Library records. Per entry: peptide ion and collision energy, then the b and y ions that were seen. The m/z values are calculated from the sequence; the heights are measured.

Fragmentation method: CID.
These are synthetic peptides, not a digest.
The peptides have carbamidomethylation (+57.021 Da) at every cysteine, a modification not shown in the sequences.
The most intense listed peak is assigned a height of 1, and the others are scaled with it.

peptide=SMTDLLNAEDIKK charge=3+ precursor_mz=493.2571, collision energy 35
"147.113","0.002" "y1"
"194.650","0.003" "y3++"
"219.080","0.057" "b2"
"252.163","0.003" "y4++"
"275.208","0.003" "y2"
"316.684","0.002" "y5++"
"320.127","0.006" "b3"
"352.203","0.008" "y6++"
"388.292","0.004" "y3"
"409.224","0.012" "y7++"
"435.154","0.003" "b4"
"465.766","0.025" "y8++"
"503.319","0.008" "y4"
"522.308","0.026" "y9++"
"548.238","0.004" "b5"
"579.822","0.052" "y10++"
"630.346","1.000" "y11++"
"632.361","0.018" "y5"
"661.323","0.003" "b6"
"666.329","0.004" "b12++"
"695.866","0.024" "y12++"
"703.398","0.011" "y6"
"775.365","0.002" "b7"
"817.441","0.005" "y7"
"846.403","0.001" "b8"
"930.525","0.001" "y8"
"975.445","0.001" "b9"
"1043.609","0.001" "y9"
"1090.472","0.001" "b10"
"1203.556","0.001" "b11"

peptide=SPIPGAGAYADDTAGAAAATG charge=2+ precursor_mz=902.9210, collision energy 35
"298.176","0.267" "b3"
"319.161","0.183" "y4"
"390.198","0.140" "y5"
"395.229","0.030" "b4"
"452.250","0.073" "b5"
"461.235","0.014" "y6"
"518.257","0.161" "y7"
"523.287","0.113" "b6"
"580.309","0.158" "b7"
"589.294","0.119" "y8"
"651.346","0.386" "b8"
"690.342","0.148" "y9"
"805.369","0.317" "y10"
"885.446","1.000" "b10"

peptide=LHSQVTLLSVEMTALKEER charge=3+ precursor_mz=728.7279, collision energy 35
"217.106","0.004" "y3++"
"251.150","0.162" "b2"
"281.153","0.002" "y4++"
"283.158","0.004" "b5++"
"304.162","0.075" "y2"
"338.182","0.031" "b3"
"373.214","0.008" "y6++"
"390.224","0.008" "b7++"
"423.738","0.032" "y7++"
"433.204","0.041" "y3"
"466.241","0.014" "b4"
"489.258","0.013" "y8++"
"490.282","0.022" "b9++"
"539.816","0.011" "b10++"
"553.779","0.009" "y9++"
"561.299","0.037" "y4"
"565.309","0.038" "b5"
"603.313","0.009" "y10++"
"604.338","0.015" "b11++"
"646.829","0.044" "y11++"
"666.357","0.013" "b6"
"669.858","0.005" "b12++"
"674.383","0.041" "y5"
"703.371","0.041" "y12++"
"720.382","0.123" "b13++"
"745.420","0.032" "y6"
"755.900","0.006" "b14++"
"759.913","0.026" "y13++"
"779.441","0.016" "b7"
"810.437","0.115" "y14++"
"812.442","0.016" "b15++"
"846.468","0.027" "y7"
"859.971","0.073" "y15++"
"876.490","0.013" "b16++"
"892.525","0.025" "b8"
"924.001","0.445" "y16++"
"941.011","0.042" "b17++"
"967.517","1.000" "y17++"
"977.508","0.197" "y8"
"979.557","0.213" "b9"
"1005.532","0.033" "b18++"
"1036.046","0.007" "y18++"
"1078.625","0.003" "b10"
"1106.551","0.025" "y9"
"1205.620","0.007" "y10"
"1207.668","0.012" "b11"
"1292.651","0.014" "y11"
"1338.709","0.003" "b12"
"1405.736","0.002" "y12"
"1510.793","0.001" "b14"
"1518.820","0.002" "y13"
"1619.867","0.001" "y14"
"1623.877","0.004" "b15"
"1718.936","0.001" "y15"

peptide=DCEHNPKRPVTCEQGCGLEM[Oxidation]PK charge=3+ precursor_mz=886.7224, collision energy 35
"276.065","0.007" "b2"
"317.167","0.003" "y5++"
"391.201","0.071" "y3"
"405.107","0.009" "b3"
"425.694","0.005" "y7++"
"441.182","0.004" "b7++"
"454.204","0.003" "y8++"
"518.234","0.004" "y9++"
"519.233","0.053" "b8++"
"520.244","0.041" "y4"
"542.166","0.172" "b4"
"617.293","0.060" "b10++"
"633.328","0.014" "y5"
"656.209","0.395" "b5"
"667.817","0.031" "b11++"
"690.349","0.045" "y6"
"713.294","0.010" "y12++"
"747.832","0.062" "b12++"
"753.262","0.029" "b6"
"811.355","0.119" "y14++"
"812.354","0.173" "b13++"
"850.380","0.128" "y7"
"876.383","0.060" "b14++"
"881.357","0.001" "b7"
"889.405","0.007" "y15++"
"904.894","0.027" "b15++"
"907.401","0.094" "y8"
"953.453","0.052" "y16++"
"984.909","0.056" "b16++"
"1001.979","1.000" "y17++"
"1013.420","0.072" "b17++"
"1035.460","0.057" "y9"
"1037.458","0.108" "b8"
"1059.000","0.372" "y18++"
"1069.962","0.141" "b18++"
"1127.530","0.117" "y19++"
"1134.483","0.377" "b19++"
"1134.511","0.377" "b9"
"1164.502","0.037" "y10"
"1192.051","0.035" "y20++"
"1208.001","0.315" "b20++"
"1233.579","0.037" "b10"
"1256.527","0.006" "b21++"
"1324.533","0.028" "y11"
"1334.627","0.004" "b11"
"1425.581","0.039" "y12"
"1494.658","0.002" "b12"
"1524.649","0.002" "y13"
"1621.702","0.035" "y14"
"1623.700","0.015" "b13"
"1751.759","0.002" "b14"
"1808.780","0.001" "b15"

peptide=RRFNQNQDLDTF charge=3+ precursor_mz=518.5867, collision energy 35
"157.108","0.001" "b2++"
"166.086","0.071" "y1"
"267.134","0.044" "y2"
"287.664","0.001" "b4++"
"313.210","0.001" "b2"
"351.693","0.003" "b5++"
"382.161","0.011" "y3"
"408.715","0.007" "b6++"
"472.744","0.028" "b7++"
"495.245","0.007" "y4"
"530.258","0.137" "b8++"
"586.800","0.232" "b9++"
"610.272","0.001" "y5"
"644.313","0.168" "b10++"
"694.837","1.000" "b11++"
"702.379","0.001" "b5"
"738.330","0.001" "y6"
"816.422","0.001" "b6"

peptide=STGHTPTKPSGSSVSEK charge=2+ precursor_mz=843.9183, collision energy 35
"276.155","0.014" "y2"
"363.187","0.067" "y3"
"383.167","0.070" "b4"
"405.709","0.004" "b8++"
"439.217","0.028" "y9++"
"454.235","0.002" "b9++"
"462.256","0.021" "y4"
"484.215","0.364" "b5"
"503.264","0.003" "y10++"
"526.262","0.002" "b11++"
"549.288","0.029" "y5"
"553.788","0.005" "y11++"
"569.778","0.003" "b12++"
"602.314","0.008" "y12++"
"613.294","0.008" "b13++"
"636.320","0.039" "y6"
"652.838","0.054" "y13++"
"662.828","0.030" "b14++"
"682.315","0.029" "b7"
"693.341","0.029" "y7"
"706.344","0.019" "b15++"
"721.368","0.081" "y14++"
"749.878","0.117" "y15++"
"770.866","0.174" "b16++"
"780.373","0.113" "y8"
"800.402","0.027" "y16++"
"810.410","0.146" "b8"
"877.426","0.611" "y9"
"994.495","0.023" "b10"
"1005.521","0.074" "y10"
"1051.517","0.012" "b11"
"1106.569","0.031" "y11"
"1138.549","0.023" "b12"
"1203.622","1.000" "y12"
"1225.581","0.028" "b13"
"1304.669","0.164" "y13"
"1324.649","0.141" "b14"
"1411.681","0.047" "b15"
"1441.728","0.003" "y14"
"1498.750","0.001" "y15"
"1540.724","0.045" "b16"

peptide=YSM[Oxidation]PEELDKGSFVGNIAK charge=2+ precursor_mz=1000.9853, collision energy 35
"331.234","0.021" "y3"
"398.138","0.070" "b3"
"445.277","0.059" "y4"
"495.191","0.022" "b4"
"502.298","0.224" "y5"
"555.245","0.008" "b9++"
"583.755","0.042" "b10++"
"601.367","0.139" "y6"
"624.233","0.041" "b5"
"624.851","0.017" "y12++"
"627.271","0.047" "b11++"
"689.372","0.077" "y13++"
"700.806","0.020" "b12++"
"748.435","0.147" "y7"
"750.340","0.027" "b13++"
"753.276","0.104" "b6"
"802.420","1.000" "y15++"
"835.467","0.208" "y8"
"866.360","0.208" "b7"
"875.938","0.265" "y16++"
"892.414","0.816" "b16++"
"892.489","0.816" "y9"
"919.454","0.187" "y17++"
"927.933","0.232" "b17++"
"981.387","0.203" "b8"
"1020.584","0.781" "y10"
"1109.482","0.098" "b9"
"1135.611","0.513" "y11"
"1166.503","0.063" "b10"
"1248.695","0.451" "y12"
"1253.535","0.057" "b11"
"1377.737","0.270" "y13"
"1400.604","0.176" "b12"
"1499.672","0.208" "b13"
"1506.780","0.061" "y14"
"1556.694","0.037" "b14"
"1603.833","0.746" "y15"
"1670.737","0.083" "b15"
"1783.821","0.107" "b16"
"1854.858","0.068" "b17"

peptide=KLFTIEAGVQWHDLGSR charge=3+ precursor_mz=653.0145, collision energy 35
"195.131","0.003" "b3++"
"242.186","0.026" "b2"
"262.151","0.010" "y2"
"274.145","0.003" "y5++"
"302.197","0.002" "b5++"
"319.172","0.038" "y3"
"342.675","0.057" "y6++"
"389.255","0.026" "b3"
"432.257","0.200" "y4"
"435.714","0.043" "y7++"
"480.282","0.022" "b9++"
"490.302","0.056" "b4"
"499.744","0.028" "y8++"
"544.311","0.030" "b10++"
"547.283","0.179" "y5"
"549.278","0.031" "y9++"
"577.789","0.083" "y10++"
"603.386","0.073" "b5"
"613.307","0.223" "y11++"
"637.351","0.030" "b11++"
"677.829","0.214" "y12++"
"684.342","0.179" "y6"
"705.880","0.042" "b12++"
"732.429","0.111" "b6"
"734.371","0.194" "y13++"
"763.394","0.179" "b13++"
"784.894","0.323" "y14++"
"803.466","0.043" "b7"
"819.936","0.065" "b14++"
"848.446","0.047" "b15++"
"858.429","1.000" "y15++"
"860.488","0.083" "b8"
"870.422","0.205" "y7"
"891.962","0.026" "b16++"
"914.971","0.942" "y16++"
"959.556","0.068" "b9"
"998.480","0.096" "y8"
"1087.615","0.076" "b10"
"1097.549","0.022" "y9"
"1154.570","0.040" "y10"
"1225.607","0.037" "y11"
"1273.694","0.019" "b11"
"1354.650","0.019" "y12"
"1467.734","0.005" "y13"
"1568.782","0.002" "y14"

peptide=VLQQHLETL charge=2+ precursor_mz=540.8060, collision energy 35
"213.160","0.136" "b2"
"233.150","0.502" "y2"
"303.672","0.001" "b5++"
"306.671","0.001" "y5++"
"341.218","0.053" "b3"
"360.214","0.019" "b6++"
"362.192","0.032" "y3"
"424.735","0.077" "b7++"
"434.730","0.171" "y7++"
"469.277","0.027" "b4"
"475.259","0.862" "b8++"
"475.276","0.862" "y4"
"491.272","0.074" "y8++"
"606.336","0.067" "b5"
"612.335","0.066" "y5"
"719.420","0.149" "b6"
"740.394","0.093" "y6"
"848.462","1.000" "b7"
"868.452","0.304" "y7"
"949.510","0.138" "b8"
"981.536","0.022" "y8"

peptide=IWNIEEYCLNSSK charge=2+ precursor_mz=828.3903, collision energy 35
"234.145","0.010" "y2"
"300.171","0.192" "b2"
"321.177","0.097" "y3"
"414.214","0.294" "b3"
"435.220","0.142" "y4"
"436.203","0.031" "y7++"
"527.298","0.249" "b4"
"548.304","0.158" "y5"
"565.245","0.033" "y9++"
"656.340","0.178" "b5"
"678.809","0.071" "y11++"
"708.334","0.374" "y6"
"771.848","0.107" "y12++"
"785.383","0.221" "b6"
"871.398","0.430" "y7"
"948.446","0.162" "b7"
"1000.440","0.531" "y8"
"1108.477","0.097" "b8"
"1129.483","1.000" "y9"
"1221.561","0.158" "b9"
"1242.567","0.313" "y10"
"1335.604","0.130" "b10"
"1356.610","0.582" "y11"
"1422.636","0.069" "b11"
"1509.668","0.044" "b12"
"1542.689","0.003" "y12"

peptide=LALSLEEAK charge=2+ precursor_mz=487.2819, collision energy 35
"147.113","0.004" "y1"
"185.128","0.287" "b2"
"218.150","0.031" "y2"
"295.163","0.001" "y5++"
"298.213","0.105" "b3"
"347.193","0.029" "y3"
"385.245","0.073" "b4"
"395.221","0.223" "y7++"
"430.740","0.010" "y8++"
"476.235","0.126" "y4"
"498.329","0.026" "b5"
"589.319","0.149" "y5"
"627.371","0.021" "b6"
"676.351","0.495" "y6"
"756.414","0.030" "b7"
"789.435","1.000" "y7"
"827.451","0.026" "b8"
"860.472","0.098" "y8"